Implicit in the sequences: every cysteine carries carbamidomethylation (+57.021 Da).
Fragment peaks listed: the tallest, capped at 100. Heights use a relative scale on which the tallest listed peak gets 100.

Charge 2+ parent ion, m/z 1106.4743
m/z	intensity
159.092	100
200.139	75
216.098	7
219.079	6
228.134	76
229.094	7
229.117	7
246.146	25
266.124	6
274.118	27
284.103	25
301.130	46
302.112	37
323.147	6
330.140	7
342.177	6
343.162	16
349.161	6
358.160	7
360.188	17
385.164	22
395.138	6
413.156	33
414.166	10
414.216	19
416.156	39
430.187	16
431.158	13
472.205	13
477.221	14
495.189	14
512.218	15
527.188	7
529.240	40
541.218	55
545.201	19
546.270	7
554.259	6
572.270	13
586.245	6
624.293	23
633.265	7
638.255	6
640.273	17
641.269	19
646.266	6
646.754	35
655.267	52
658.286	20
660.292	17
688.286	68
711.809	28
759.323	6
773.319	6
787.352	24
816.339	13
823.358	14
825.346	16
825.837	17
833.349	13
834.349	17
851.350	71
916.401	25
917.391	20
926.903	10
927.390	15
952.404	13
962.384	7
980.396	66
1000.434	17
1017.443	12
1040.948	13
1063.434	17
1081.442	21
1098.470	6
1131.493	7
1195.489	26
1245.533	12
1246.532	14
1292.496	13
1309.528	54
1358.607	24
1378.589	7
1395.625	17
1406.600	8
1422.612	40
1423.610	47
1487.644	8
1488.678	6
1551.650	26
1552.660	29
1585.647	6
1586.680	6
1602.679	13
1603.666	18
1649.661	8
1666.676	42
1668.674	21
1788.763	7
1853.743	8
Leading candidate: M(ox)AGHQFYETNNIEDWNLN
Reliability: 0.98
Modifications: oxidation on M1
Elemental formula: C96H134N26O33S
Error: +0.6 ppm
Explained intensity: 76%
Bonds covered: 14 of 17
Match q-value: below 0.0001
Annotation: 159.092 W immonium, 216.098 int TN, 219.079 b2, 228.134 y2-H2O, 229.094 int NN, 229.117 y2-NH3, 246.146 y2, 266.124 int HQ, 274.118 int DW-CO, 301.130 int WN, 302.112 int DW, 323.147 int GHQ, 330.140 int TNN, 342.177 y3-H2O, 343.162 y3-NH3, 349.161 b4-CH4SO, 358.160 int IED, 360.188 y3, 385.164 a4, 413.156 b4, 414.216 int WNL, 416.156 int DWN, 431.158 int EDW, 472.205 int NIED, 477.221 b5-CH4SO, 529.240 y4-NH3, 541.218 b5, 545.201 int EDWN, 546.270 y4, 624.293 b6-CH4SO, 646.266 b11-H2O++, 646.754 b11-NH3++, 655.267 b11++, 660.292 a6, 688.286 b6, 711.809 b12++, 773.319 y6-NH3, 787.352 b7-CH4SO, 823.358 a7, 833.349 b7-H2O, 851.350 b7, 916.401 b8-CH4SO, 952.404 a8, 962.384 b8-H2O, 980.396 b8, 1000.434 y8-NH3, 1017.443 b9-CH4SO, 1063.434 b9-H2O, 1081.442 b9, 1131.493 y9, 1195.489 b10, 1245.533 b11-CH4SO, 1246.532 b11-CH4SO isotope, 1292.496 b11-NH3, 1309.528 b11, 1358.607 b12-CH4SO, 1422.612 b12, 1423.610 b12 isotope, 1551.650 b13, 1552.660 b13 isotope, 1602.679 b14-CH4SO, 1649.661 b14-NH3, 1666.676 b14, 1788.763 b15-CH4SO

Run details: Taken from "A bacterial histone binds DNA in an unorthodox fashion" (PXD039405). Conditions of this sample: organism: Bdellovibrio bacteriovorus; material: cells; extract: whole cell extract; method: Q Exactive, HCD, 120 min gradient. Proteins were subjected to digestion with trypsin. Fragmentation was done with HCD.